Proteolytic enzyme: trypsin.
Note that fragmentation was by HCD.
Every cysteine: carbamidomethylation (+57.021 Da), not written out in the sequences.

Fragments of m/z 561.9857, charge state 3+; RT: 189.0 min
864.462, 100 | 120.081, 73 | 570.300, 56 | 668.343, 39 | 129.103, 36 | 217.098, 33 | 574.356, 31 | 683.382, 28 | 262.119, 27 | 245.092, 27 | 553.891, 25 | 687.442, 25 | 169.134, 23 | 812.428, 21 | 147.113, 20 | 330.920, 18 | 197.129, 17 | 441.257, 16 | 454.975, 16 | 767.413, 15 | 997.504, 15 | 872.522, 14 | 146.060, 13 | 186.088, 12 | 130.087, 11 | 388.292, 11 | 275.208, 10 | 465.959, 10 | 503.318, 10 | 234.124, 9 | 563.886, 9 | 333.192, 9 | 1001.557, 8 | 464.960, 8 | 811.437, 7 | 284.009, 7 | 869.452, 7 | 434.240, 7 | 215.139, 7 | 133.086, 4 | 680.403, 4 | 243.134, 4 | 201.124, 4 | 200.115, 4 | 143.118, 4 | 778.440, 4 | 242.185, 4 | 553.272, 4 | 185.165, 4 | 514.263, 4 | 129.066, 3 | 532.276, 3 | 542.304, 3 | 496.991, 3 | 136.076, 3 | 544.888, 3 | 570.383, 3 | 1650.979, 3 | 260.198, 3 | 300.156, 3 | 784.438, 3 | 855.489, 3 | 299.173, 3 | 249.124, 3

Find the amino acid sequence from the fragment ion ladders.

The neutral mass of the precursor (m/z 561.9857, 3+) is 1682.935 Da.

For the y series, read from the C-terminus and start from water plus a proton (19.018):
y1 147.113: +128.095 = K
y2 275.208: +128.095 = K
y3 388.292: +113.084 = L/I
y4 503.318: +115.026 = D
y5 574.356: +71.038 = A
y6 687.442: +113.086 = L/I
y8 872.522: +185.080 = a mass that would fit A + N, or G + Q
y9 1001.557: +129.035 = E
The whole peptide (MH+) lies 682.39 above the last y ion, matching an open gap

b series (read from the N-terminus; start 1.007, a proton):
b ion 200.115: +199.108 = a mass that would fit A + Q
b ion 441.257: +241.142 = a mass that would fit L/I + Q
b ion 570.300: +129.043 = E
b ion 683.382: +113.082 = L/I
b ion 812.428: +129.046 = E
b ion 869.452: +57.024 = G
b ion 997.504: +128.052 = Q

Putting the steps together: <199.108><241.142>ELEGQLADLKK. This is not a full sequence. Leu and Ile weigh the same, so both are written L.

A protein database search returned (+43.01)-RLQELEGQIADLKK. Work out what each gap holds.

(+43.01)-R weighs 199.107, for the gap of 199.108.
LQ weighs 241.143, for the gap of 241.142.
Total: 1682.932 Da calculated, 1682.935 Da from the precursor.

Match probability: 99%
Matched peaks:
147.11  y1
275.21  y2
388.29  y3
503.32  y4
574.36  y5
687.44  y6
872.52  y8
1001.56  y9
200.12  b1
441.26  b3
570.30  b4
683.38  b5
812.43  b6
869.45  b7
997.50  b8
129.10  y1-H2O
130.09  y1-NH3
855.49  y8-NH3
553.27  b4-NH3
333.19  b5-H2O++
542.30  a4
784.44  a6
299.17  int GQI
300.16  int LEG